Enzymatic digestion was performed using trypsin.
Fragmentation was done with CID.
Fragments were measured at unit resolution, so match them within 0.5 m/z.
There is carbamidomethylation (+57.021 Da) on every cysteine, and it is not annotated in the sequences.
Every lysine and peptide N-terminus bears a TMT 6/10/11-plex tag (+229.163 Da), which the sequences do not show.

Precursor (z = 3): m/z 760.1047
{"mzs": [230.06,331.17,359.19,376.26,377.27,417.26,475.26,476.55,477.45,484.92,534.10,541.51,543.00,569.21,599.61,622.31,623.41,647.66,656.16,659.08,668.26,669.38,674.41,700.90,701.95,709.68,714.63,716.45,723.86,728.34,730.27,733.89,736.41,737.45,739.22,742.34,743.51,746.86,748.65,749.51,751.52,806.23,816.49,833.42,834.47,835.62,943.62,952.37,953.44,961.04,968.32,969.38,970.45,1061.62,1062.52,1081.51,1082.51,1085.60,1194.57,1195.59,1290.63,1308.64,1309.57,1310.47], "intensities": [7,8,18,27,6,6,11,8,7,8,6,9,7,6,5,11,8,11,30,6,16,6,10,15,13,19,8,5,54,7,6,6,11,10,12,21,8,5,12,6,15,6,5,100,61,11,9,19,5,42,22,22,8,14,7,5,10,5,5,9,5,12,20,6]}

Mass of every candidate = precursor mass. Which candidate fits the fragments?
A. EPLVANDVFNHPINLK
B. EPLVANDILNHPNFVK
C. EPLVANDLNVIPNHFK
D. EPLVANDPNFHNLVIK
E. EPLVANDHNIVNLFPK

Answer B: EPLVANDILNHPNFVK. Matched b and y ions stand at 12 for A, 23 for B, 15 for C, 13 for D and 13 for E.

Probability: 99%
Peak labels: 376.26 = y1, 475.26 = y2, 622.31 = y3, 736.41 = y4, 833.42 = y5, 417.26 = y5(2+), 543.00 = y7(2+), 599.61 = y8(2+), 656.16 = y9(2+), 961.04 = y15(2+), 569.21 = b3, 668.26 = b4, 739.22 = b5, 968.32 = b7, 484.92 = b7(2+), 1081.51 = b8, 541.51 = b8(2+), 1194.57 = b9, 1308.64 = b10, 723.86 = b11(2+), 816.49 = y5-NH3, 1290.63 = b10-H2O, 331.17 = a1, 359.19 = b1 or y1-NH3, 952.37 = b15(2+) or y6-H2O, 377.27 = y1 iso1, 669.38 = b4 iso1, 834.47 = y5 iso1